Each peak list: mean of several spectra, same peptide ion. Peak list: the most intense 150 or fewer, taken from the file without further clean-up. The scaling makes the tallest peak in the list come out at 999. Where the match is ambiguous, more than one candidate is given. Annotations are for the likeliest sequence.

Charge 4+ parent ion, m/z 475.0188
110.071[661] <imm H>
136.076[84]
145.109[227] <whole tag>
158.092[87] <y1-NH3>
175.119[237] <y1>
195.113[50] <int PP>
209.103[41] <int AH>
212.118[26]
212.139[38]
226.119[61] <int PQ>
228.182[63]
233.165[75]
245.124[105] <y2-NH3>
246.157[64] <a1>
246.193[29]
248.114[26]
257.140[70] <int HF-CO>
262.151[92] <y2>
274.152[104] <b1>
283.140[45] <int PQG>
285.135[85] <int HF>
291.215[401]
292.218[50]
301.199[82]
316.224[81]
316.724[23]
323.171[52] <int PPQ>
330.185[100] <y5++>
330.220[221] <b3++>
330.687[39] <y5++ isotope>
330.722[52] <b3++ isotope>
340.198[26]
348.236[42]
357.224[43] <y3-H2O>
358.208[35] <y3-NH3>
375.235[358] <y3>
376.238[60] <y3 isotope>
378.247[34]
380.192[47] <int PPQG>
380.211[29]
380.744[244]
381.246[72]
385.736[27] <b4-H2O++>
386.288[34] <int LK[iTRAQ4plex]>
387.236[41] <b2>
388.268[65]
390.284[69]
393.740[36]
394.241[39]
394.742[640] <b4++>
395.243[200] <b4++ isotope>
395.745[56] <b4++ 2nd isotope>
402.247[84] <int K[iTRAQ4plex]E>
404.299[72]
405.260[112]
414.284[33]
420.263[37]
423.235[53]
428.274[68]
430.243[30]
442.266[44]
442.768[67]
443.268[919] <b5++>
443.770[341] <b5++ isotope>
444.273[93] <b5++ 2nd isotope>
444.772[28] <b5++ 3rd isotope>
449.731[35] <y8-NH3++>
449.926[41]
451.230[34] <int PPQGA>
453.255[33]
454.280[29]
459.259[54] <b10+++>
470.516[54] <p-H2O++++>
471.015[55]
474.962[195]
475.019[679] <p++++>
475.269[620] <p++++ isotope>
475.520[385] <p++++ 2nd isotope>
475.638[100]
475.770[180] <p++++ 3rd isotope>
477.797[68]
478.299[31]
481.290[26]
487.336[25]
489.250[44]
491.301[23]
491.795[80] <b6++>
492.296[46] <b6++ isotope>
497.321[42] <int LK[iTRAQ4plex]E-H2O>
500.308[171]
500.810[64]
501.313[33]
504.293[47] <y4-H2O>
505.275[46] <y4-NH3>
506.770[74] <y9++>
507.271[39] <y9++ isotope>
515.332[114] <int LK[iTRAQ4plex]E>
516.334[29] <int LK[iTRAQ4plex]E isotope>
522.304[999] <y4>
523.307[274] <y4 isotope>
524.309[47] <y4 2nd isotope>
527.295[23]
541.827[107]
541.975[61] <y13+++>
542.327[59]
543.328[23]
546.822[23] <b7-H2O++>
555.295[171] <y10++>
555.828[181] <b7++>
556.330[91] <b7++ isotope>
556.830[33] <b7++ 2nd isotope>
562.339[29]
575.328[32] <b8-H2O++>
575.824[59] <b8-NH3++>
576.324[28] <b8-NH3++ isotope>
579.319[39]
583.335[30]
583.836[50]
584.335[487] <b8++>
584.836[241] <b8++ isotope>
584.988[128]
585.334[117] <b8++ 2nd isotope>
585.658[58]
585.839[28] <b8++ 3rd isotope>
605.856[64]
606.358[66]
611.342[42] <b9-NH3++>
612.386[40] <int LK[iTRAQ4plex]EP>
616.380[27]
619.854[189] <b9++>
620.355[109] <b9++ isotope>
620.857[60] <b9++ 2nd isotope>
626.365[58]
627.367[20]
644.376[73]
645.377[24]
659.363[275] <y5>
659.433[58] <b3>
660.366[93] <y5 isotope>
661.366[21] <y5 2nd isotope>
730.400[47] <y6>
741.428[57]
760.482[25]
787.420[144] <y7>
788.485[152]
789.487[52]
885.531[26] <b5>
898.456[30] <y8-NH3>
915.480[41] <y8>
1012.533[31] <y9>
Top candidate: [iTRAQ4plex]-ELK[iTRAQ4plex]EPPQGAHFLSR (prob. 0.99)
PTMs: an iTRAQ 4-plex tag on the N-terminus and an iTRAQ 4-plex tag on K3 | Molecular formula: C80[13C]6H137N23[15N]2O23

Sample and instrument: Sampled organism(s): Plasmodium falciparum. Fragmentation = HCD.